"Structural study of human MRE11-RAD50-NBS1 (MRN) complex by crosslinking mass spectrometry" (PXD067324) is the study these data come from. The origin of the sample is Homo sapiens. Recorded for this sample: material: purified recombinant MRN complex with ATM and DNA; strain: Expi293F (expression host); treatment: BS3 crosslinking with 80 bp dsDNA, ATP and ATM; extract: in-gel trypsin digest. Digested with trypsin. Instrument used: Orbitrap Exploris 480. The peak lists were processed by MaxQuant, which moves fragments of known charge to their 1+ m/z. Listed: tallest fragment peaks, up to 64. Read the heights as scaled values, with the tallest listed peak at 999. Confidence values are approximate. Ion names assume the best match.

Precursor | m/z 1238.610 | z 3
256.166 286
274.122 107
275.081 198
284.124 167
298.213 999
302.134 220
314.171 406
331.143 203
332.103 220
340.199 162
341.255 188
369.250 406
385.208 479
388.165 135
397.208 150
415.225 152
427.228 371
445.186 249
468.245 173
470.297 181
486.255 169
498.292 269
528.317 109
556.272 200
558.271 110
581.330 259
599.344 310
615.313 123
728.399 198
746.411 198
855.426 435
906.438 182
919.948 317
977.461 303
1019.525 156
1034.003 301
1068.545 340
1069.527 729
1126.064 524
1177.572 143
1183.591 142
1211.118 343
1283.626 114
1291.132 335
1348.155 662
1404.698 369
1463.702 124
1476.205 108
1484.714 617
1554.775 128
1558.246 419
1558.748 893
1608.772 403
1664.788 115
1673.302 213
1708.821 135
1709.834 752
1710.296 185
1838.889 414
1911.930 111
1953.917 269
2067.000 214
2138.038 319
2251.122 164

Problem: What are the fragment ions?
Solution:
| m/z | ion |
|---|---|
| 340.20 | y3 |
| 427.23 | y4 |
| 556.27 | y5 |
| 1068.55 | y9 |
| 1709.83 | y15 |
| 855.43 | y15²⁺ |
| 1838.89 | y16 |
| 919.95 | y16²⁺ |
| 1953.92 | y17 |
| 977.46 | y17²⁺ |
| 2067.00 | y18 |
| 1034.00 | y18²⁺ |
| 2138.04 | y19 |
| 1069.53 | y19²⁺ |
| 2251.12 | y20 |
| 1126.06 | y20²⁺ |
| 1211.12 | y22²⁺ |
| 1291.13 | y23²⁺ |
| 1348.16 | y24²⁺ |
| 1404.70 | y25²⁺ |
| 1484.71 | y26²⁺ |
| 1558.25 | y27²⁺ |
| 1608.77 | y28²⁺ |
| 1673.30 | y29²⁺ |
| 1708.82 | y30²⁺ |
| 298.21 | b3 |
| 369.25 | b4 |
| 498.29 | b5 |
| 599.34 | b6 |
| 746.41 | b7 |
| 906.44 | b8 |
| 1019.53 | b9 |
| 1463.70 | b13 |
| 1476.21 | y26-NH3²⁺ |
| 1664.79 | y29-NH3²⁺ |
| 581.33 | b6-H2O |
| 728.40 | b7-H2O |
| 341.26 | a4 |
| 470.30 | a5 |
| 256.17 | int. ALA |
| 274.12 | int. C[+57.0215]L |
| 275.08 | int. NC[+57.0215] |
| 284.12 | int. AET-H2O |
| 302.13 | int. AET |
| 314.17 | int. LAE |
| 331.14 | int. C[+57.0215]GI |
| 332.10 | int. NC[+57.0215]G |
| 385.21 | int. ALAE |
| 388.17 | int. C[+57.0215]LN |
| 445.19 | int. LNC[+57.0215]G |
| 1558.75 | y27²⁺ M+1 |

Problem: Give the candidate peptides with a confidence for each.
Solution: LALAETFC[+57.0215]LNC[+57.0215]GIIALDEPTTNLDRENIESLAH
Confidence: 99%